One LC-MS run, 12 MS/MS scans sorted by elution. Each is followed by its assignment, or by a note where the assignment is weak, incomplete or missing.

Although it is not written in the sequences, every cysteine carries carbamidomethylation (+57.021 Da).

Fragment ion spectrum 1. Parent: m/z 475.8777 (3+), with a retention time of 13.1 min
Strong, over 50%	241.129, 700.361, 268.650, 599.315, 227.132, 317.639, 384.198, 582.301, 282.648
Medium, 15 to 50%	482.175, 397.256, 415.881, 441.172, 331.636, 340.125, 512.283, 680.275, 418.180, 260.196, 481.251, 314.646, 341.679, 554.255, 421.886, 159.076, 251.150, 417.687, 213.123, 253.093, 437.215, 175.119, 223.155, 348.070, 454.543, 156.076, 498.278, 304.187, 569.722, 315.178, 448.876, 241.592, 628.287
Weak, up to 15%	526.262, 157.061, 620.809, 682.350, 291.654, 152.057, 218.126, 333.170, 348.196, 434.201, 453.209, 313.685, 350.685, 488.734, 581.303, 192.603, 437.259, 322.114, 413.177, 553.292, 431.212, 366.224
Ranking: {"SARS[Phospho]PM[Oxidation]TSDHIK": "almost certain"}
Elemental formula: C54H93N18O23PS; Theoretical neutral mass: 1424.6119 Da; Bonds covered: 8 of 11
Identified fragments: b2 (159.08) | b4-H3PO4(2+) (192.60) | internal-HI-CO (223.16) | b5-H3PO4(2+) (241.13) | b4(2+) (241.59) | internal-HI (251.15) | internal-DH (253.09) | y2 (260.20) | b6-H3PO4(2+) (314.65) | b3 (315.18) | internal-SDH-H2O (322.11) | internal-SDH (340.13) | y6-H2O(2+) (341.68) | y6(2+) (350.69) | b4-H3PO4 (384.20) | y3 (397.26) | internal-TSDH (441.17) | internal-SDHI (453.21) | precursor-CH4SO(3+) (454.54) | b5-H3PO4 (481.25) | b4 (482.18) | y4 (512.28) | y5-H2O (581.30) | y5 (599.32) | y11-H3PO4(2+) (620.81) | b6-H3PO4 (628.29) | y6-H2O (682.35) | y6 (700.36)

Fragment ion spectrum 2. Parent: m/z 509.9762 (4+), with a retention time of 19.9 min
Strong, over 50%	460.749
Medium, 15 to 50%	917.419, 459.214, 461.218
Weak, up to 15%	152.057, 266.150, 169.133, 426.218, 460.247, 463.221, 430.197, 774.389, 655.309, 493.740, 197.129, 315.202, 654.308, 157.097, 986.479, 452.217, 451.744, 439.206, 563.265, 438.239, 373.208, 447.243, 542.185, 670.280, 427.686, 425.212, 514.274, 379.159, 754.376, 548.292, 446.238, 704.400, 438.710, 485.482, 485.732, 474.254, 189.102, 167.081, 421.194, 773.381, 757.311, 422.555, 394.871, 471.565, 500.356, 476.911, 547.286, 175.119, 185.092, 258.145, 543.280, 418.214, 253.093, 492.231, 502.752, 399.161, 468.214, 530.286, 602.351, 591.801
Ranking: {"SSDHDKSPVPS[Phospho]EKAESEK": "highly likely"}
Elemental formula: C80H130N23O37P; Theoretical neutral mass: 2035.8736 Da; Bonds covered: 6 of 17
Identified fragments: y2-H2O (258.15) | b7(2+) (379.16) | b8(2+) (427.69) | b9-H2O(2+) (468.21) | precursor-H3PO4(4+) (485.48) | precursor-H3PO4(4+) isotope (485.73) | y4 (492.23) | y9-H3PO4(2+) (493.74) | b5 (542.19) | y10-H3PO4(2+) (543.28) | y5 (563.27) | y11-H3PO4(2+) (591.80) | b6 (670.28) | b7 (757.31) | y9-H3PO4 (986.48)

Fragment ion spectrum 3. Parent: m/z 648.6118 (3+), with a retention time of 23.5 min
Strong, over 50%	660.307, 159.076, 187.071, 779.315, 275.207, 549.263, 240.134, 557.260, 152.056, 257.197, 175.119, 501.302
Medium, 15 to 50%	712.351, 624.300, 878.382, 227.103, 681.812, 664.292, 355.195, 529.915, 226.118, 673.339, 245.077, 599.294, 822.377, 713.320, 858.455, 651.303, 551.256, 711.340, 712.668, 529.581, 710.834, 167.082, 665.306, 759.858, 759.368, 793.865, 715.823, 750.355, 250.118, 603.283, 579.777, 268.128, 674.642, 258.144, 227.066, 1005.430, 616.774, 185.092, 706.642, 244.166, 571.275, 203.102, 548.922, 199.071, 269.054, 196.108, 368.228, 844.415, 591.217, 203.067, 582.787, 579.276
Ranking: {"SATS[Phospho]PTPSEKVDDESSAR": "highly likely", "SATSPT[Phospho]PSEKVDDESSAR": "less likely"}
These differ only in where the modification sits.
Elemental formula: C74H123N22O37P; Theoretical neutral mass: 1942.8157 Da; Bonds covered: 9 of 17
Identified fragments, assuming the first: b2 (159.08) | y1 (175.12) | y5 (549.26) | b7-H3PO4 (624.30) | y12-H2O(2+) (651.30) | y12(2+) (660.31) | y6 (664.29) | y13(2+) (710.83) | b8-H3PO4 (711.34) | y14-H2O(2+) (750.36) | y14(2+) (759.37) | y7 (779.32) | y15-H3PO4(2+) (793.87) | y8 (878.38)

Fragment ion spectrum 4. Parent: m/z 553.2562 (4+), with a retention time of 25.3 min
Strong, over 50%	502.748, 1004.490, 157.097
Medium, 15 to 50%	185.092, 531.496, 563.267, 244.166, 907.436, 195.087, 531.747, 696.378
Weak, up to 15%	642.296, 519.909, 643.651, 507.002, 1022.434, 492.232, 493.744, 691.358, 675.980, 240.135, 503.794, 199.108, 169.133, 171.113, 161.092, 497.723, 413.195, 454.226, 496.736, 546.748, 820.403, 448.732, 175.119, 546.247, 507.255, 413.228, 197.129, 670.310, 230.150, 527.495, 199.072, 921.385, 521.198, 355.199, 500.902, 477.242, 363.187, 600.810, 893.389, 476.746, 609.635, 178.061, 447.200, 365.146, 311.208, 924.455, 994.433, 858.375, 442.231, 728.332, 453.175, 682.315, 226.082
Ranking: {"SPTSDQARS[Phospho]PVPSEKAESEK": "about even", "SPTS[Phospho]DQARSPVPSEKAESEK": "less likely", "SPT[Phospho]SDQARSPVPSEKAESEK": "less likely"}
These differ only in where the modification sits.
Identified fragments, assuming the first: a2 (157.10) | internal-PV-CO (169.13) | internal-PT-CO (171.11) | b2 (185.09) | internal-PV (197.13) | internal-PT (199.11) | y3 (363.19) | b8-H2O(2+) (413.20) | internal-PSEK (442.23) | y8(2+) (454.23) | y4 (492.23) | y9-H2O(2+) (493.74) | y9(2+) (502.75) | y19(4+) (531.50) | y19(4+) isotope (531.75) | y5 (563.27) | y11(2+) (600.81) | y17(3+) (642.30) | y18(3+) (675.98) | y6 (691.36) | y7 (820.40) | y8 (907.44) | y9 (1004.49)

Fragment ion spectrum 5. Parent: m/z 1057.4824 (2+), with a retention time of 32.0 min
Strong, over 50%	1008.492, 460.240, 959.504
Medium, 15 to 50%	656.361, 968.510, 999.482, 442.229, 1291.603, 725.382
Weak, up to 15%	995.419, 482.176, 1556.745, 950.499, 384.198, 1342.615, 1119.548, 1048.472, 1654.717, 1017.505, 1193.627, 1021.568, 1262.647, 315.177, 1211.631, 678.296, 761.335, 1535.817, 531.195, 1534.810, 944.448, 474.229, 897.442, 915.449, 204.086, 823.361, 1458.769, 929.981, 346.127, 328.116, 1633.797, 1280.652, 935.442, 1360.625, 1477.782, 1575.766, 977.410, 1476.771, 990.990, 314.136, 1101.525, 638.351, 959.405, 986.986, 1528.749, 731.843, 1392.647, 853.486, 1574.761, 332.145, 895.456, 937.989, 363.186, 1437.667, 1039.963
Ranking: {"SARS[Phospho]PVTSEPAKS[Phospho]PVPSEK": "almost certain"}
Elemental formula: C83H142N24O36P2; Theoretical neutral mass: 2112.9494 Da; Bonds covered: 8 of 18
Identified fragments: internal-SEP (314.14) | b3 (315.18) | y3 (363.19) | b4-H3PO4 (384.20) | y4-H2O (442.23) | y4 (460.24) | b4 (482.18) | y6-H2O (638.35) | y6 (656.36) | b6 (678.30) | y7-H3PO4 (725.38) | b7-H2O (761.34) | y7 (823.36) | b9-H3PO4 (897.44) | b18-H3PO4(2+) (935.44) | b9-H2O (977.41) | b9 (995.42) | precursor-H3PO4(2+) (1008.49) | y10-H3PO4 (1021.57) | precursor-H2O(2+) (1048.47) | y10-H2O (1101.53) | y10 (1119.55) | b12-H3PO4 (1193.63) | b12 (1291.60) | b13-H3PO4 (1360.63) | y15-H3PO4 (1534.81) | y15-H3PO4 isotope (1535.82) | b15-H3PO4 (1556.75) | b15 (1654.72)

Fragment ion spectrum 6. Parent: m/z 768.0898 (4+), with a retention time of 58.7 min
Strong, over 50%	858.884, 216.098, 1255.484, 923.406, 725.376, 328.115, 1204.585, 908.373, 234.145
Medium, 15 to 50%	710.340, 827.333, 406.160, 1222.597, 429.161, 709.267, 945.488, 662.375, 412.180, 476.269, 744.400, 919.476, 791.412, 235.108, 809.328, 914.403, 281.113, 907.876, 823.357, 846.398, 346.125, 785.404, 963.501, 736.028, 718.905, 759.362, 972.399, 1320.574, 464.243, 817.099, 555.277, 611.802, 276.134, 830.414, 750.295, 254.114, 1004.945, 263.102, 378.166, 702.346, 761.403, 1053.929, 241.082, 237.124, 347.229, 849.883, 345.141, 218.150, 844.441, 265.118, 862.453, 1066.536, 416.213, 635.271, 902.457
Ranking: {"KTEISTTTTYEGESRPS[Phospho]SGMSGFSYSAK": "less likely", "KTEISTTTTYEGES[Phospho]RPSSGMSGFSYSAK": "less likely", "KTEISTTTTYEGESRPSS[Phospho]GMSGFSYSAK": "less likely"}
These differ only in where the modification sits.
Identified fragments, assuming the first: y2 (218.15) | y5 (555.28) | y6 (702.35) | y7 (759.36) | b7 (761.40) | b8-H2O (844.44) | y8 (846.40) | y17-H3PO4(2+) (858.88) | b8 (862.45) | y17(2+) (907.88) | y17(2+) isotope (908.37) | y18-H3PO4(2+) (923.41) | b9-H2O (945.49) | b9 (963.50) | y18(2+) (972.40) | y19-H3PO4(2+) (1004.95) | y19(2+) (1053.93)

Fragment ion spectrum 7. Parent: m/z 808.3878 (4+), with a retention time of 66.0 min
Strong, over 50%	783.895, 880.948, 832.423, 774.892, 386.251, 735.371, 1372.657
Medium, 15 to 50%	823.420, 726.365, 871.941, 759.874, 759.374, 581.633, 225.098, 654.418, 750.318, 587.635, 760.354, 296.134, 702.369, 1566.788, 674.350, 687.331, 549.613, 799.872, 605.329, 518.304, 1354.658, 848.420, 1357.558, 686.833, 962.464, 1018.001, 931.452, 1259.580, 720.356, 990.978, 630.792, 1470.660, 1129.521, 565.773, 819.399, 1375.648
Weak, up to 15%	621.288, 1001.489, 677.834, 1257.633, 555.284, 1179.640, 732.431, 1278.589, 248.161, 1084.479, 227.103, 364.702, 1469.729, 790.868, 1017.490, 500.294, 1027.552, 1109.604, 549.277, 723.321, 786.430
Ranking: {"FDKTLS[Phospho]PTEEELPPPPPELADSNQGGTKR": "highly likely"}
Elemental formula: C137H217N36O52P; Theoretical neutral mass: 3229.5180 Da; Bonds covered: 8 of 28
Identified fragments: internal-PE (227.10) | y3-H2O (386.25) | y5-H2O (500.29) | y5 (518.30) | y16(3+) (555.28) | b10-H3PO4(2+) (565.77) | y17(3+) (587.64) | b5 (605.33) | b6-H3PO4 (674.35) | y13-H2O(2+) (677.83) | y14-H2O(2+) (726.37) | y14(2+) (735.37) | y15-H2O(2+) (774.89) | y15(2+) (783.90) | y16-H2O(2+) (823.42) | y16(2+) (832.42) | y17-H2O(2+) (871.94) | y17(2+) (880.95) | y9 (962.46) | b9-H3PO4 (1001.49) | b11-H3PO4 (1259.58) | y13-H2O (1354.66) | b11 (1357.56) | y14 (1469.73) | y15 (1566.79)

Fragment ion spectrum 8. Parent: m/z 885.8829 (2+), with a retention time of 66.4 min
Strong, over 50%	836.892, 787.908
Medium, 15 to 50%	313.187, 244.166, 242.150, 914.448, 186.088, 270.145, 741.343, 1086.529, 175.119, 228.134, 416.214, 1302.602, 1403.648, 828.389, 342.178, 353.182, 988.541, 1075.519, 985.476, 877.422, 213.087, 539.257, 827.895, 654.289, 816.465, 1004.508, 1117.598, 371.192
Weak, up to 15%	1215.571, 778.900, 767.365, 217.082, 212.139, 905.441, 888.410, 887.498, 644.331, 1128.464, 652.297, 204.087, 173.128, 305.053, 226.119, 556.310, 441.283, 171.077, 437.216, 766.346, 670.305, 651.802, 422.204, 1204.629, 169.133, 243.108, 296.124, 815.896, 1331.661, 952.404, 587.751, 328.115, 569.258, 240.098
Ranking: {"S[Phospho]SITSETAFIDKS[Phospho]PK": "about even", "SS[Phospho]ITSETAFIDKS[Phospho]PK": "about even"}
These differ only in where the modification sits.
Identified fragments, assuming the first: internal-SE (217.08) | y2 (244.17) | b3-H3PO4 (270.15) | y3-H3PO4 (313.19) | b4-H3PO4 (371.19) | y4-H3PO4 (441.28) | y4 (539.26) | y5-H3PO4 (556.31) | y11(2+) (651.80) | y5 (654.29) | y6 (767.37) | y7-H3PO4 (816.47) | precursor-H3PO4(2+) (836.89) | y8-H3PO4 (887.50) | y7 (914.45) | y8 (985.48) | y9-H3PO4 (988.54) | y9 (1086.53) | y10-H3PO4 (1117.60) | y11-H3PO4 (1204.63) | y10 (1215.57) | y11 (1302.60) | y12 (1403.65)

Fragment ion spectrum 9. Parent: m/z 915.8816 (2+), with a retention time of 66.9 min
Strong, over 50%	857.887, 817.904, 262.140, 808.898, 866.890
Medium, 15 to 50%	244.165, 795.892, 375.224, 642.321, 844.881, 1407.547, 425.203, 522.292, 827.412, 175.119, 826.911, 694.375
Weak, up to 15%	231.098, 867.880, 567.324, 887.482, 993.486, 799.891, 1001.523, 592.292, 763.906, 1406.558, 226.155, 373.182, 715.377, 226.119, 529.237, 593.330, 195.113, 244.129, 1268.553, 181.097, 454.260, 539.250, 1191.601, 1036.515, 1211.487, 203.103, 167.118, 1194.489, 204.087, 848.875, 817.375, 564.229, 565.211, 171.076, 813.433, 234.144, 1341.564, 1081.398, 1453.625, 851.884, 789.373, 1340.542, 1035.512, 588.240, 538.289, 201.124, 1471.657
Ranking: {"SERSS[Phospho]ITS[Phospho]ETAFIDK": "less likely", "SERS[Phospho]SITS[Phospho]ETAFIDK": "less likely", "SERS[Phospho]SIT[Phospho]SETAFIDK": "less likely", "SERSS[Phospho]IT[Phospho]SETAFIDK": "less likely"}
These differ only in where the modification sits.
Identified fragments, assuming the first: y2-H2O (244.13) | y2 (262.14) | b3 (373.18) | y3 (375.22) | y4 (522.29) | b5-H3PO4 (529.24) | y5 (593.33) | b6-H3PO4 (642.32) | y6 (694.38) | precursor-H3PO4(2+) (866.89) | y9-H3PO4 (993.49) | b11-H3PO4 (1211.49) | b13-H3PO4 (1471.66)

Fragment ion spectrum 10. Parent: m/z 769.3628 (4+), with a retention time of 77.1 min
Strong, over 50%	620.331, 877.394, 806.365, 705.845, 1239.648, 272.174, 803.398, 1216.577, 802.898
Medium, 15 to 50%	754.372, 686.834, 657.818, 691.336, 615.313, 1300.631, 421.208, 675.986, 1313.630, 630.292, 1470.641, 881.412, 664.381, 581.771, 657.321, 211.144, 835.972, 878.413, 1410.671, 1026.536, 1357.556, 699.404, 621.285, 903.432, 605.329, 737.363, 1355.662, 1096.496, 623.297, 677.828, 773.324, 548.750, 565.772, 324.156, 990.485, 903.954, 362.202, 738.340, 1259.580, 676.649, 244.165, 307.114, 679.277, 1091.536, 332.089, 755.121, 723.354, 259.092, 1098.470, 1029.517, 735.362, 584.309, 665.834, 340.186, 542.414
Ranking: {"FDKTLS[Phospho]PTEEELPPPPPELADSNQGGTK": "highly likely"}
Elemental formula: C131H205N32O51P; Theoretical neutral mass: 3073.4169 Da; Bonds covered: 12 of 27
Identified fragments: internal-LP (211.14) | internal-EE (259.09) | internal-PPE (324.16) | internal-ELP (340.19) | y4 (362.20) | internal-PPPE (421.21) | b10-H3PO4(2+) (565.77) | b5 (605.33) | internal-PPPPPE (615.31) | b11-H3PO4(2+) (630.29) | y13(2+) (657.32) | y13(2+) isotope (657.82) | b11(2+) (679.28) | b12-H3PO4(2+) (686.83) | y7 (691.34) | y14(2+) (705.85) | b13-H3PO4(2+) (735.36) | y15(2+) (754.37) | y16(2+) (802.90) | y16(2+) isotope (803.40) | y8 (806.37) | y9 (877.39) | y10 (990.49) | y12 (1216.58) | b11-H3PO4 (1259.58) | y13 (1313.63) | b11 (1357.56) | y14 (1410.67) | b12 (1470.64)

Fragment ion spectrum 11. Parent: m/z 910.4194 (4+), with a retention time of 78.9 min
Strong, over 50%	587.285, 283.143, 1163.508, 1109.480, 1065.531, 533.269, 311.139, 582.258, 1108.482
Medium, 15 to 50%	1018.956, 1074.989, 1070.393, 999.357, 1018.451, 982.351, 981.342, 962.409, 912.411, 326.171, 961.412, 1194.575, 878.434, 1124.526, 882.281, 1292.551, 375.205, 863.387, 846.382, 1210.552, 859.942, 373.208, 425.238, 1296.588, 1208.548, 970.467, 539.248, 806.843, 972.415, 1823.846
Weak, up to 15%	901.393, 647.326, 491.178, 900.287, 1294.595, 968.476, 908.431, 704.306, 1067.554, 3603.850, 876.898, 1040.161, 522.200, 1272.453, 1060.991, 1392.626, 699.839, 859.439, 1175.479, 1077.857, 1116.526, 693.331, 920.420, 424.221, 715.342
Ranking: {"FYIDESEEKEHLMTAPDIVVEPPSERGS[Phospho]PEK": "highly likely", "FYIDESEEKEHLMTAPDIVVEPPS[Phospho]ERGSPEK": "less likely"}
These differ only in where the modification sits.
Elemental formula: C156H241N38O58PS; Theoretical neutral mass: 3637.6535 Da; Bonds covered: 12 of 30
Identified fragments, assuming the first: a2 (283.14) | b2 (311.14) | internal-PDI (326.17) | y3 (373.21) | b3 (424.22) | internal-PDIV (425.24) | y4-H2O (522.20) | y10-H3PO4(2+) (533.27) | b4 (539.25) | y10(2+) (582.26) | y12-H3PO4(2+) (647.33) | b11(2+) (704.31) | y16-H3PO4(2+) (859.44) | y16-H3PO4(2+) isotope (859.94) | b14(2+) (876.90) | y16(2+) (908.43) | b15(2+) (912.41) | y9-H3PO4 (968.48) | b17(2+) (1018.45) | b17(2+) isotope (1018.96) | y10-H3PO4 (1065.53) | y20-H3PO4(2+) (1067.55) | b18(2+) (1074.99) | y20(2+) (1116.53) | b19(2+) (1124.53) | y10 (1163.51) | y11-H3PO4 (1194.58) | y11 (1292.55)

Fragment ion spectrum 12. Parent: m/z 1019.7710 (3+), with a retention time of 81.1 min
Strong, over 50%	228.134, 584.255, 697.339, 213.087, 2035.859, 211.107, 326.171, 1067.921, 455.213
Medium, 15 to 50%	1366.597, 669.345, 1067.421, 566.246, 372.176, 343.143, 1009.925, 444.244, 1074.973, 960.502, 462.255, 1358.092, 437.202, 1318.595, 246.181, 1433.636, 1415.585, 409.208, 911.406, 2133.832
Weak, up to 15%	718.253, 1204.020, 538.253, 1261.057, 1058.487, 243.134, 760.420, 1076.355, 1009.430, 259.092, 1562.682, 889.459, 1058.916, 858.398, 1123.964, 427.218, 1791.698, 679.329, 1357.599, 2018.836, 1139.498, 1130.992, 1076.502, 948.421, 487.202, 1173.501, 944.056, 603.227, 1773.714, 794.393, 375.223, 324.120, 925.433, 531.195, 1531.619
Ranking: {"VQPDLEELPMNMEDNEDAES[Phospho]TKSEVK": "more likely than not", "VQPDLEELPMNMEDNEDAEST[Phospho]KSEVK": "less likely", "VQPDLEELPMNMEDNEDAESTKS[Phospho]EVK": "less likely"}
These differ only in where the modification sits.
Identified fragments, assuming the first: b2-NH3 (211.11) | internal-PD (213.09) | b2 (228.13) | internal-LE (243.13) | y2 (246.18) | internal-EE (259.09) | internal-PDL (326.17) | internal-PMN (343.14) | internal-LEE (372.18) | y3 (375.22) | y4-H2O (444.24) | internal-PDLE (455.21) | y4 (462.26) | internal-DLEE (487.20) | internal-PDLEE (584.26) | internal-PMNME (603.23) | internal-PDLEEL (697.34) | internal-PMNMED (718.25) | y7-H3PO4 (760.42) | y7 (858.40) | y8-H3PO4 (889.46) | y24(3+) (944.06) | y9-H3PO4 (960.50) | y18-NH3(2+) (1058.92) | y18(2+) (1067.42) | y18(2+) isotope (1067.92) | y19-H3PO4(2+) (1074.97) | y19(2+) (1123.96) | y20-H3PO4(2+) (1139.50) | y10 (1173.50) | y21-H3PO4(2+) (1204.02) | y24-H3PO4(2+) (1366.60) | y24(2+) (1415.59) | y13-H3PO4 (1433.64) | y13 (1531.62) | y14-H3PO4 (1562.68) | y15 (1791.70) | y18-H3PO4 (2035.86) | y18 (2133.83)

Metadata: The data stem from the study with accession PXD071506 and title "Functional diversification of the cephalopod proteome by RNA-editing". Species in the dataset: Homo sapiens and Doryteuthis pealeii. The study examines how extensive ADAR-mediated RNA editing (protein recoding) in the squid Doryteuthis pealeii reshapes the proteome, covering protein abundance, stability, subcellular localization, post-translational modifications and enzyme activity. It uses multi-protease abundance proteomics, phosphoproteomics and solvent-shift assays, with follow-up functional work on edited variants of the E3 ligase MARCHF5. Digested with trypsin. Instrument: Orbitrap Exploris 480; fragmentation: HCD.